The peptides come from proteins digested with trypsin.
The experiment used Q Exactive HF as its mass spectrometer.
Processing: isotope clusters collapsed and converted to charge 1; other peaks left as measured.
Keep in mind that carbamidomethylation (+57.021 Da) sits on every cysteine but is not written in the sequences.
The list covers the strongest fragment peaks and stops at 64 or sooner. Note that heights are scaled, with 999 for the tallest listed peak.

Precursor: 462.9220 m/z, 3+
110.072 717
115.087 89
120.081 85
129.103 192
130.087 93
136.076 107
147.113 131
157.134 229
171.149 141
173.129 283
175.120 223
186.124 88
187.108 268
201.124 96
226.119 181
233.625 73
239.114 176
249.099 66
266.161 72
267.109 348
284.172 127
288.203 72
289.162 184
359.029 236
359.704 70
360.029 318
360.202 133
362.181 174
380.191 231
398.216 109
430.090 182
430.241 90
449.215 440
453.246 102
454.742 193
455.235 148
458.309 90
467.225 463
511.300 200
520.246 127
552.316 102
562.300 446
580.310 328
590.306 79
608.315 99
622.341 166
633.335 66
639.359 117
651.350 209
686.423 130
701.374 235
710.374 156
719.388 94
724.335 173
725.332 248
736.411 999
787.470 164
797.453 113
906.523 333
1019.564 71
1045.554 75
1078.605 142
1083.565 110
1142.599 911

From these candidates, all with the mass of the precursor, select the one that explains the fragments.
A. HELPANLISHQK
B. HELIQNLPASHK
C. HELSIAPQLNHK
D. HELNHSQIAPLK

Answer: C (HELSIAPQLNHK).

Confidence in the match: 0.99
What each peak is: imm H 110.072, y1-H2O 129.103, y1-NH3 130.087, y1 147.113, internal LS-CO 173.129, internal LS 201.124, internal PQ 226.119, a2 239.114, b2-H2O 249.099, y2-H2O 266.161, b2 267.109, y2 284.172, b3-H2O 362.181, b3 380.191, y3 398.216, b4-H2O 449.215, internal PQLN 453.246, b4 467.225, y4 511.300, y10-NH3^2 552.316, b5-H2O 562.300, b5 580.310, internal PQLNH 590.306, b6-H2O 633.335, y5 639.359, b6 651.350, y6-NH3 719.388, y6 736.411